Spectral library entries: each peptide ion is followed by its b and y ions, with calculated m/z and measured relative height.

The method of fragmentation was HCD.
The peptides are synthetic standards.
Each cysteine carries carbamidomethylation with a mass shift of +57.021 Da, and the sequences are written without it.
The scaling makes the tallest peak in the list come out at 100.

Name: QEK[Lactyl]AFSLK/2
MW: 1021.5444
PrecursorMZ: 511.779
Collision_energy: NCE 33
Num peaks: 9
147.113 100 y1
258.108 14 b2
260.197 25 y2
347.229 66 y3
383.229 19 y6(2+)
458.225 7 b3
565.334 85 y5
765.451 40 y6
894.493 13 y7

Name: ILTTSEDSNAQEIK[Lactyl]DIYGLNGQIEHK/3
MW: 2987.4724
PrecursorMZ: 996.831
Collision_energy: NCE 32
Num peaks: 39
147.113 2 y1
207.111 1 y3(2+)
227.175 10 b2
284.172 4 y2
328.223 4 b3
413.214 3 y3
516.303 1 b5
526.298 3 y4
579.799 1 y10(2+)
645.345 1 b6
711.378 5 y6
793.912 1 y13(2+)
825.421 5 y7
847.404 1 b8
859.410 1 b15(2+)
914.976 1 y15(2+)
938.505 2 y8
979.005 1 y16(2+)
995.527 6 y9
997.484 100 b17(2+)
1032.484 1 b10
1115.061 2 y19(2+)
1158.590 9 y10
1160.543 1 b11
1168.069 1 b21(2+)
1172.574 1 y20(2+)
1237.096 3 y21(2+)
1271.674 1 y11
1280.612 3 y22(2+)
1289.586 1 b12
1331.136 1 y23(2+)
1381.659 1 y24(2+)
1386.701 3 y12
1402.670 1 b13
1586.817 1 y13
1699.901 1 y14
1828.944 1 y15
1957.003 1 y16
1993.960 1 b17

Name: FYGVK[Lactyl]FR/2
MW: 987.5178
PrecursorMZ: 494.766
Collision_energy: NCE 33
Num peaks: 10
175.119 9 y1
311.139 5 b2
322.187 6 y2
368.160 5 b3
421.232 2 y6(2+)
522.303 15 y3
621.372 8 y4
667.345 1 b5
678.393 100 y5
841.457 24 y6

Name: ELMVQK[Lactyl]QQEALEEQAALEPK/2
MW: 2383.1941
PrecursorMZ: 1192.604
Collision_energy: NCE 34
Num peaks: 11
147.113 17 y1
243.134 86 b2
244.166 100 y2
373.208 23 y3
374.174 55 b3
557.329 21 y5
756.425 14 y7
1014.510 23 y9
1127.594 21 y10
1198.631 20 y11
1455.733 27 y13

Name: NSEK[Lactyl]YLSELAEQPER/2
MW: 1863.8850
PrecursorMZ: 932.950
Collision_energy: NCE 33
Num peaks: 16
175.119 21 y1
202.082 25 b2
331.125 17 b3
401.214 54 y3
529.273 31 y4
531.241 29 b4
658.315 20 y5
694.304 7 b5
729.353 38 y6
807.388 5 b6
842.437 38 y7
971.479 31 y8
1058.511 100 y9
1171.595 84 y10
1334.659 73 y11
1534.775 18 y12

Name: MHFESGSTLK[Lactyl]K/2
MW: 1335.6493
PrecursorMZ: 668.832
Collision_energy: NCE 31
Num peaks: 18
147.113 18 y1
269.107 100 b2
347.229 32 y2
416.175 32 b3
460.313 4 y3
461.248 3 y8(2+)
545.218 5 b4
561.361 9 y4
603.312 22 y10(2+)
632.250 6 b5
648.393 4 y5
705.414 1 y6
776.303 1 b7
792.446 13 y7
921.489 14 y8
990.435 1 b9
1068.557 42 y9
1190.551 4 b10

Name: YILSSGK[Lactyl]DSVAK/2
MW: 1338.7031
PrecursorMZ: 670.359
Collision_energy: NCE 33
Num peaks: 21
147.113 13 y1
218.150 8 y2
277.155 63 b2
317.218 3 y3
360.200 1 y6(2+)
390.239 5 b3
404.250 16 y4
411.224 2 b7(2+)
432.227 2 y8(2+)
475.743 1 y9(2+)
477.271 1 b4
519.277 12 y5
532.285 2 y10(2+)
597.306 9 b11(2+)
719.393 4 y6
776.415 21 y7
863.447 39 y8
950.479 83 y9
1063.563 100 y10
1176.647 5 y11
1193.605 2 b11

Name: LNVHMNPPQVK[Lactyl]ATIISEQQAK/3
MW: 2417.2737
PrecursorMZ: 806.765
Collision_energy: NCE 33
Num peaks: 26
147.113 13 y1
218.150 7 y2
228.134 12 b2
327.203 7 b3
346.208 14 y3
403.703 10 b7(2+)
464.262 8 b4
474.267 15 y4
516.258 23 b9(2+)
565.792 9 b10(2+)
595.302 18 b5
603.310 15 y5
665.850 20 b11(2+)
690.342 59 y6
701.369 12 b12(2+)
709.345 78 b6
803.426 100 y7
806.398 42 b7
855.475 8 y15(2+)
916.510 38 y8
1017.557 58 y9
1031.509 34 b9
1088.595 46 y10
1130.578 45 b10
1288.711 16 y11
1387.779 8 y12

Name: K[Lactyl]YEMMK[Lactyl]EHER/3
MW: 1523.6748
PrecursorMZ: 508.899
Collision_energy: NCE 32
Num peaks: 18
175.119 100 y1
304.162 22 y2
364.187 33 b2
385.693 10 y5(2+)
441.220 43 y3
451.213 1 y6(2+)
493.229 26 b3
516.734 44 y7(2+)
570.263 59 y4
581.255 79 y8(2+)
611.268 1 b8(2+)
624.270 9 b4
662.787 44 y9(2+)
755.310 3 b5
770.379 34 y5
901.420 36 y6
1032.460 16 y7
1221.528 1 b8

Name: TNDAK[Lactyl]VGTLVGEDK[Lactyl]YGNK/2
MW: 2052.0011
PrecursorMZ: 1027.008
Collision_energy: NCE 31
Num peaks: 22
147.113 4 y1
216.098 12 b2
261.156 2 y2
318.177 12 y3
331.125 43 b3
402.162 24 b4
481.241 26 y4
602.278 45 b5
648.328 3 y11(2+)
681.357 13 y5
701.346 12 b6
758.368 1 b7
796.384 22 y6
859.416 2 b8
925.426 11 y7
982.448 100 y8
1081.516 35 y9
1194.600 4 y10
1295.648 14 y11
1352.669 61 y12
1451.738 25 y13
1651.854 6 y14